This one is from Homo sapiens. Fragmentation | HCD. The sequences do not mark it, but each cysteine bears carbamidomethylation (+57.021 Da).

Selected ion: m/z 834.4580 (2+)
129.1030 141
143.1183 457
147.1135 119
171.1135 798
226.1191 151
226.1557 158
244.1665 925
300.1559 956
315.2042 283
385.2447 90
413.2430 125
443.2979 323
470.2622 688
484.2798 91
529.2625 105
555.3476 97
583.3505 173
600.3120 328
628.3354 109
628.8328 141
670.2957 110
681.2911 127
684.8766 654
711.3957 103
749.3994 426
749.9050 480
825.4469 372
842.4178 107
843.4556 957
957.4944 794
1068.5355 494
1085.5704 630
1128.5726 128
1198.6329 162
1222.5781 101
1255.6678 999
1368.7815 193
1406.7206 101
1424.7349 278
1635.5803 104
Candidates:
1. AVELGIQNPSTDKAPK (0.99)
Modifications: none
Formula: C72H122N20O25
Calculated monoisotopic mass: 1666.8890 Da
Species: Homo sapiens
Order not fixed by the main ion series: A1-V2, P9-D12
Ions assigned:
147.1135  y1
244.1665  y2
315.2042  y3
443.2979  y4
843.4556  y8
957.4944  y9
1085.5704  y10
1198.6329  y11
1255.6678  y12
628.3354  y12++
684.8766  y13++
749.3994  y14++
171.1135  b2
300.1559  b3
413.2430  b4
470.2622  b5
583.3505  b6
711.3957  b7
825.4469  b8
1424.7349  b14
129.1030  y1-H2O
226.1557  y2-H2O
1068.5355  y10-NH3
1406.7206  b14-H2O
143.1183  a2
385.2447  a4
555.3476  a6
529.2625  int(PSTDK)
628.8328  y12++ 13C
749.9050  y14++ 13C